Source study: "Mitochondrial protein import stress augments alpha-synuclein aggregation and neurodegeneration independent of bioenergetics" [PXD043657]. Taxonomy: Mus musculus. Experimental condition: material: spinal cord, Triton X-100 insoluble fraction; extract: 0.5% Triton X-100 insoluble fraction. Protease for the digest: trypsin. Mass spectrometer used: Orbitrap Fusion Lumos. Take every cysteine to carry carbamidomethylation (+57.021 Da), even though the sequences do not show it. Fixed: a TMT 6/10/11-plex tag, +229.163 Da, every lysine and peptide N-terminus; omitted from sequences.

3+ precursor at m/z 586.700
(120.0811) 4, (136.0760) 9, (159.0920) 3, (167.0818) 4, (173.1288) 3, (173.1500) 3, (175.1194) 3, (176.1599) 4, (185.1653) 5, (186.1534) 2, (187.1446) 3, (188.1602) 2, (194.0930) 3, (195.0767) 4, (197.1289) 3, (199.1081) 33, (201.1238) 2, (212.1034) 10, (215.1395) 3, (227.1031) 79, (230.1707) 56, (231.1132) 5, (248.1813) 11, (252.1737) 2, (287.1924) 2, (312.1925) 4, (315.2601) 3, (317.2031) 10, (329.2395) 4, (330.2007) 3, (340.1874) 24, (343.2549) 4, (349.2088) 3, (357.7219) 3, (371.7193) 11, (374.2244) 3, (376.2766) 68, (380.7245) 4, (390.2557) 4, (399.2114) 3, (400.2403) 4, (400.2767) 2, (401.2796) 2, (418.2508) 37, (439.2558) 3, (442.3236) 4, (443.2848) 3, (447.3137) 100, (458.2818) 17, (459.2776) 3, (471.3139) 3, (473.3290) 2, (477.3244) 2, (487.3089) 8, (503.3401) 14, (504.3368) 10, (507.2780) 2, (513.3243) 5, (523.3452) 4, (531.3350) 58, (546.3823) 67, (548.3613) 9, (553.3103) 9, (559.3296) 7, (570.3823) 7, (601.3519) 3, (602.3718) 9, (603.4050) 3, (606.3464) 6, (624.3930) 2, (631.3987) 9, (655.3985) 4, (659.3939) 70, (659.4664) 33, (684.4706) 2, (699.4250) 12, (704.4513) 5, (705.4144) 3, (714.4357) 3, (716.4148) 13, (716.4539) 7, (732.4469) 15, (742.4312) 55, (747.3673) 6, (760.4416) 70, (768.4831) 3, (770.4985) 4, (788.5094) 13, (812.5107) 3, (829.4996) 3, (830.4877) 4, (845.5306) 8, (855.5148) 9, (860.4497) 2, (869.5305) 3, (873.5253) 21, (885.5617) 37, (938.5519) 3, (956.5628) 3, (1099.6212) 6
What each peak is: [(376.2766, "y1 +K"), (447.3137, "y2 +A"), (546.3823, "y3 +V"), (659.4664, "y4 +I"), (788.5094, "y5 +E"), (885.5617, "y6 +P"), (443.2848, "y6(2+)"), (317.2031, "b1 +S"), (418.2508, "b2 +T"), (531.3350, "b3 +L"), (659.3939, "b4 +Q"), (760.4416, "b5 +T"), (873.5253, "b6 +L"), (1099.6212, "b8 +PE"), (770.4985, "y5-H2O"), (400.2403, "b2-H2O"), (513.3243, "b3-H2O"), (742.4312, "b5-H2O"), (855.5148, "b6-H2O"), (390.2557, "a2"), (503.3401, "a3"), (631.3987, "a4"), (732.4469, "a5"), (845.5306, "a6"), (187.1446, "int TL-CO"), (197.1289, "int TL-H2O"), (199.1081, "int PE-CO"), (215.1395, "int TL"), (227.1031, "int PE"), (312.1925, "int TLP"), (340.1874, "int LPE"), (439.2558, "int PEIV"), (230.1707, "intact tag")]
Sequences that fit:
* STLQTLPEIVAK - 0.99
Calculated monoisotopic mass: 1757.0704 Da
Bond coverage: 11 of 11
Source protein: Mitochondrial proton/calcium exchanger protein (Letm1, Q9Z2I0)
Protein positions: 434-445
Measured neutral mass: 1757.078 Da